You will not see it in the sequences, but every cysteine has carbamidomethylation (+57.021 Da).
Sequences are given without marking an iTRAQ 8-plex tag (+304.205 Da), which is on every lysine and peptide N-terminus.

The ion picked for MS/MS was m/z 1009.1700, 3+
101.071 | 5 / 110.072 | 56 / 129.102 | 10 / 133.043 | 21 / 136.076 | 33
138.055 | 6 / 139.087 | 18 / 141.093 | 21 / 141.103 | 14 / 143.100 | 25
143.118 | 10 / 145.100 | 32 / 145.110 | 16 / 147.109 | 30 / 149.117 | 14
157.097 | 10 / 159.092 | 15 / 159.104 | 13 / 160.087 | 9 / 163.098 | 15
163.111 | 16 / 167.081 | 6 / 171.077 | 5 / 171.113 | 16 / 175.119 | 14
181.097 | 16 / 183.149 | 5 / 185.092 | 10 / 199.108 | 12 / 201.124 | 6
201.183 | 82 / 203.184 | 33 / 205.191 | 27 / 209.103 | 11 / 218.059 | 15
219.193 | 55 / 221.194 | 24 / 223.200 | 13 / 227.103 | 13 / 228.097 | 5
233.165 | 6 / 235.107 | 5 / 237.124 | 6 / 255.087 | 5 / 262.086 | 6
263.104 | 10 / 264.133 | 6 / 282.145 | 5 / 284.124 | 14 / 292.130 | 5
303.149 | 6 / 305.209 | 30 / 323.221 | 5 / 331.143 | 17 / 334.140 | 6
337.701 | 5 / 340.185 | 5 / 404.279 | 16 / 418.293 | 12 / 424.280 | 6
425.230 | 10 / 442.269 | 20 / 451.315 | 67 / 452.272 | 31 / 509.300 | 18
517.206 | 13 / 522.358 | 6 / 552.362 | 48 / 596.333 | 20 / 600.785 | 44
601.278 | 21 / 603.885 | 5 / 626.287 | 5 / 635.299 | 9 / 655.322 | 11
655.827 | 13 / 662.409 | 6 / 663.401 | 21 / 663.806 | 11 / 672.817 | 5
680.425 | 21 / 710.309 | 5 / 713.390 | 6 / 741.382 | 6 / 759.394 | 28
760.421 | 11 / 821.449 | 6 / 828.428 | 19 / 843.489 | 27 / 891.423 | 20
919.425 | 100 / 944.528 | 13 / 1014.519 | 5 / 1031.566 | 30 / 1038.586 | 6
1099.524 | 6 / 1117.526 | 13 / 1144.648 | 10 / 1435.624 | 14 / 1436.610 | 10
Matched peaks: y1 +K 451.315, y2 +T 552.362, y3 +Q 680.425, y4 +Y 843.489, y5 +T 944.528, y6 +S 1031.566, y7 +L 1144.648, b2 +FG 509.300, b3 +S 596.333, b4 +Y 759.394, b5 +C 919.425, b7 +PT 1117.526, b10 +TCG 1435.624, y3-H2O 662.409, y3-NH3 663.401, b4-H2O 741.382, b7-H2O 1099.524, a1 424.280, int(CGI) 331.143, int(ADF) 334.140, int(PTTCG) 517.206, imm(Q) 101.071, imm(C(cam)) 133.043, imm(Y) 136.076
Possible identities:
1. FGSYCPTTCGIADFLSTYQTK	firm
PTMs: only the fixed ones
Elemental formula: C121[13C]14H205N31[15N]2O41S2
Mass error: +2.0 ppm
Cleavages seen: 13 of 20
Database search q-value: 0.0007
Species: Homo sapiens
Observed mass: 3024.488 Da
Order not fixed by the main ion series: F1-G2, P6-T7, T8-G10, I11-F14

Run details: The origin of the sample is Homo sapiens. Conditions of this sample: material: uterosacral ligament connective tissue. Protease: trypsin. Spectra from Q Exactive.